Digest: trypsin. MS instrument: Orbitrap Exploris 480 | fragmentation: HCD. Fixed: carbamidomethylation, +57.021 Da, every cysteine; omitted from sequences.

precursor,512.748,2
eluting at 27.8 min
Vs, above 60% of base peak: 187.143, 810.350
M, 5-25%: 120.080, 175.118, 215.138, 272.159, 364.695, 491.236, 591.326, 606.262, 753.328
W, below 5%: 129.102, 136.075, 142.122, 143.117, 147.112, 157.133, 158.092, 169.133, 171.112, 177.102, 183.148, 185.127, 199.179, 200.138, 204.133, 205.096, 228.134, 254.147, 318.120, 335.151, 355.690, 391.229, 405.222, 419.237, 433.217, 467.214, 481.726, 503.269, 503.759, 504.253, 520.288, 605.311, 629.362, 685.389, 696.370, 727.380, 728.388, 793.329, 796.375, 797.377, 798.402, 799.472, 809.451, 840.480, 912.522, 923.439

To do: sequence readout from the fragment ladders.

The precursor ion (m/z 512.748, charge 2+) has a neutral mass of 1023.481 Da.

y ladder (C-terminus first), start = water + proton (19.018):
y1 175.118: +156.100 = R
y2 335.151: +160.033 = C(+57.02)
y ion 491.236: +156.085 = a gap that could be R, or G + V
y ion 606.262: +115.026 = D
y ion 753.328: +147.066 = F
y ion 810.350: +57.022 = G
y ion 923.439: +113.089 = L/I
MH+ minus the last y ion: 101.05 = T

b ions in order from the N-terminus, measured from a proton (1.007):
b2 215.138: +214.131 = a gap that could be L/I + T
b3 272.159: +57.021 = G

That gives TLGFD<156.085>CR; these steps do not settle the rest. Read L as L or I.

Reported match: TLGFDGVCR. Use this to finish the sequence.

156.085 Da is GV, whose residues add up to 156.090.
Calculated mass 1023.481 Da; observed 1023.481 Da.

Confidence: 0.99
Assignments: imm F at 120.08, int LG-28 at 143.12, y1-17 at 158.09, int LG at 171.11, y1 at 175.12, int GF-28 at 177.10, a2 at 187.14, int GF at 205.10, b2 at 215.14, b3-18 at 254.15, b3 at 272.16, y2-17 at 318.12, y2 at 335.15, y4 at 491.24, y5 at 606.26, y6 at 753.33, y7-17 at 793.33, y7 at 810.35, y8 at 923.44